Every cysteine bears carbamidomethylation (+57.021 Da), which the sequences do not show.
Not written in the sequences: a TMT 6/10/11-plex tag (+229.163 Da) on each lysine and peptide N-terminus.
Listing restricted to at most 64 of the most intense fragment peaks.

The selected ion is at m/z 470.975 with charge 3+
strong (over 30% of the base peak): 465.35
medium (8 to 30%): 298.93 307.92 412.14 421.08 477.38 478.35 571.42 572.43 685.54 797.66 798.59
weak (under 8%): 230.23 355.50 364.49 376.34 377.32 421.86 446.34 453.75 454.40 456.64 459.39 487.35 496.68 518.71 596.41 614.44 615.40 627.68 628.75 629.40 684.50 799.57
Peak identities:
- y1, 376.34
- y2, 477.38
- y3, 614.44
- y3^2+, 307.92
- y4^2+, 364.49
- y5^2+, 421.08
- b3, 571.42
- b4, 684.50
- b5, 797.66
- y4-H2O^2+, 355.50
- parent-H2O^3+, 465.35
- y1 isotope, 377.32
Peptide call: LLDILHTK
Estimated confidence: 99%
PTMs: only the fixed ones
Calculated monoisotopic mass: 1409.9012 Da
Order taken from the database: L1-D3

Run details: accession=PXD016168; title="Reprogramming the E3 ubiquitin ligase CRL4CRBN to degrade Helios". The specimen is from Homo sapiens. Sample details: run type: fraction series; strain: Jurkat; material: cells; health: T-cell acute lymphoblastic leukemia cell line; time: 4 hours; tmt channels: vehicle (DMSO) x3, ALV1 1 µM, ALV2 1 µM; fraction: 19. Digested with trypsin. Run on Orbitrap Fusion Lumos, fragmented with CID. Expect fragment mass errors of up to 0.5 m/z.